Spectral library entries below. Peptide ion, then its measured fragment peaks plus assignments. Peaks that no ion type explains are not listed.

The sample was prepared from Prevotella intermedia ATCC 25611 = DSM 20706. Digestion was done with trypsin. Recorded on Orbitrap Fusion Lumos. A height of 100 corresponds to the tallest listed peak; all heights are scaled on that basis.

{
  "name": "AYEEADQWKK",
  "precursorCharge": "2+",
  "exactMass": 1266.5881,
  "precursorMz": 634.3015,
  "mz": [102.0548, 129.1022, 130.0862, 136.0756, 147.1128, 207.1129, 235.1079, 241.0822, 244.0931, 259.0927, 265.1184, 275.2080, 293.1134, 315.1302, 315.1817, 364.1506, 422.1559, 443.7256, 444.1727, 461.2876, 493.1933, 501.2095, 508.2462, 517.2513, 571.3350, 572.3206, 589.3463, 598.7831, 704.3731, 775.4098, 886.4411, 904.4520, 1015.4833, 1033.4941],
  "intensity": [4, 10, 5, 45, 11, 100, 39, 3, 7, 5, 6, 9, 8, 4, 7, 8, 3, 2, 3, 9, 4, 2, 17, 8, 3, 4, 12, 15, 12, 27, 6, 36, 13, 53],
  "label": ["Imm-E", "y1-18", "y1-17", "Imm-Y", "y1", "a2", "b2", "int. EE-18", "int. DQ", "int. EE", "int. YE-28", "y2", "int. YE", "int. ADQ", "int. WK", "b3", "int. YEE", "y7-18(2+)", "int. EADQ", "y3", "b4", "int. ADQW", "y8-18(2+)", "y8(2+)", "y4-18", "y4-17", "y4", "y9(2+)", "y5", "y6", "y7-18", "y7", "y8-18", "y8"]
}
Confidence in the match: very high, 99%

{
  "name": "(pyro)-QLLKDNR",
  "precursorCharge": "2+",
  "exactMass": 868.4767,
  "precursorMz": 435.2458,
  "mz": [84.0807, 86.0961, 112.0867, 175.1188, 197.1284, 242.1863, 258.1325, 266.6452, 289.1620, 323.1875, 404.1889, 426.2403, 426.7338, 515.2558, 532.2843, 581.3301, 645.3691],
  "intensity": [13, 87, 5, 27, 27, 12, 15, 18, 100, 17, 72, 7, 13, 9, 58, 22, 11],
  "label": ["Imm-K-17", "Imm-L/I", "Imm-R-17", "y1", "a2", "int. LK", "y4-17(2+)", "y4(2+)", "y2", "y5(2+)", "y3", "precursor-18(2+)", "precursor-17(2+)", "y4-17", "y4", "b5", "y5"]
}
Confidence in the match: very high, 99%

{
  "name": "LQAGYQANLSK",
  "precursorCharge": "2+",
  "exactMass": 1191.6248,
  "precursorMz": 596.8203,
  "mz": [86.0962, 101.0708, 129.1022, 130.0863, 136.0757, 147.1129, 172.1082, 186.0875, 200.1032, 214.1554, 216.1344, 225.1237, 234.1452, 242.1503, 292.1298, 299.1719, 313.1877, 314.1465, 347.2296, 349.1512, 420.1890, 461.2731, 531.2739, 531.7750, 532.3106, 642.3593, 643.3444, 660.3691, 823.4323, 829.3871, 880.4541, 933.4783, 934.4695, 951.4913, 1062.5250, 1063.5264],
  "intensity": [57, 5, 11, 3, 18, 8, 4, 5, 6, 7, 3, 33, 17, 81, 8, 2, 12, 4, 8, 4, 8, 18, 17, 18, 22, 3, 9, 19, 10, 3, 33, 2, 7, 100, 12, 14],
  "label": ["Imm-L/I", "Imm-Q", "y1-18", "y1-17", "Imm-Y", "y1", "int. QA-28", "int. AN", "int. QA", "a2", "y2-18", "b2-17", "y2", "b2", "int. YQ", "int. ANL", "b3", "int. QAN", "y3", "int. GYQ", "int. QAGY", "y4", "y10-18(2+)", "y10-18(2+) M+1", "y5", "y6-18", "y6-17", "y6", "y7", "b8-17", "y8", "y9-18", "y9-17", "y9", "y10-17", "y10-17 M+1"]
}
Confidence in the match: very high, 99%

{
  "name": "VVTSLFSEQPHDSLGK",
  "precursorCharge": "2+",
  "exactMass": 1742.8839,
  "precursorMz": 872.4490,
  "mz": [120.0806, 171.0764, 171.1492, 173.1284, 189.0871, 199.1442, 201.1234, 204.1343, 235.1192, 282.1814, 284.1607, 300.1920, 302.1714, 317.2189, 348.1918, 350.1462, 369.2136, 387.2244, 401.2399, 404.2505, 437.1792, 472.3133, 482.2981, 492.2112, 500.3092, 519.2777, 549.2656, 550.2626, 607.2848, 622.7991, 629.3676, 656.3367, 735.3791, 753.3893, 773.3823, 773.8842, 864.4248, 881.4478, 992.4823, 1010.4905, 1079.5120, 1097.5215, 1226.5798, 1244.5890, 1357.6738, 1444.7056, 1545.7512],
  "intensity": [5, 7, 53, 5, 7, 52, 9, 14, 5, 9, 23, 13, 10, 5, 5, 9, 25, 8, 11, 15, 5, 5, 14, 5, 6, 15, 5, 10, 6, 8, 4, 14, 10, 100, 5, 5, 17, 8, 6, 16, 5, 61, 8, 72, 12, 14, 18],
  "label": ["Imm-F", "int. TS-18", "a2", "int. VT-28", "int. TS", "b2", "int. VT", "y2", "int. PH", "b3-18", "int. TSL-18", "b3", "int. TSL", "y3", "int. SLF", "int. PHD", "b4-18", "b4", "int. VTSL", "y4", "int. PHDS", "a5", "b5-18", "int. FSEQ", "b5", "y5", "y10(2+)", "int. PHDSL", "int. PHDSLG", "y11(2+)", "b6-18", "y6", "y7-18", "y7", "y14(2+)", "y14(2+) M+1", "y8-17", "y8", "y9-18", "y9", "y10-18", "y10", "y11-18", "y11", "y12", "y13", "y14"]
}
Confidence in the match: very high, 99%